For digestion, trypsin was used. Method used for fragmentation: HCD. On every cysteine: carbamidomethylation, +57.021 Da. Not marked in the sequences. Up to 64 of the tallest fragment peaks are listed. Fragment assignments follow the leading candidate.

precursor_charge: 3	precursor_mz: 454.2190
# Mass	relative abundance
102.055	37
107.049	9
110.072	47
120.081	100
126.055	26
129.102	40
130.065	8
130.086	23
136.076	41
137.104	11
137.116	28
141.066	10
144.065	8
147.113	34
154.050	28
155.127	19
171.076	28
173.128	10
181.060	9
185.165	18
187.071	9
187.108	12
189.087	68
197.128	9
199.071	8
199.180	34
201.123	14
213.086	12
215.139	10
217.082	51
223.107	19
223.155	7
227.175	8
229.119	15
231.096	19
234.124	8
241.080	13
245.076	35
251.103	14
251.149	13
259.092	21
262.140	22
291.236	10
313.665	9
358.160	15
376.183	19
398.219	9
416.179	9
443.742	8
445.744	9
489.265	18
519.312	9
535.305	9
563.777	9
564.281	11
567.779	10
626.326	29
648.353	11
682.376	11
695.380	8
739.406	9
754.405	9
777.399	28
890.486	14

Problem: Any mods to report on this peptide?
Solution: Yes, this peptide has deamidation on N10.

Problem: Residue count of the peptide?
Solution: 11 amino acid residues.

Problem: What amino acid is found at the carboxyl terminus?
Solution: K = lysine.

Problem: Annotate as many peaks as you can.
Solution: imm. F (120.081); a2 (189.087); b2 (217.082); imm. H (110.072); y1-H2O (129.102); imm. E (102.055); y1 (147.113); y5 (626.326); y1-NH3 (130.086); y2 (262.140); y3 (376.183); y4 (489.265); y9-H2O^2 iso1 (564.281); y6 (739.406); int. FIH (398.219); y5^2 (313.665); y9-H2O^2 (563.777); b2-H2O (199.071); y7^2 (443.742)

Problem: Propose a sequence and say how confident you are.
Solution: SEEEFIHINN[Deamidated]K (0.98)

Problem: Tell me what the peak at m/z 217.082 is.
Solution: The peak at m/z 217.082 is the ion b2, which here means the first 2 residues (SE), charge 1+.

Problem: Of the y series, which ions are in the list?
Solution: y1, y2, y3, y4, y5, y6 and y7.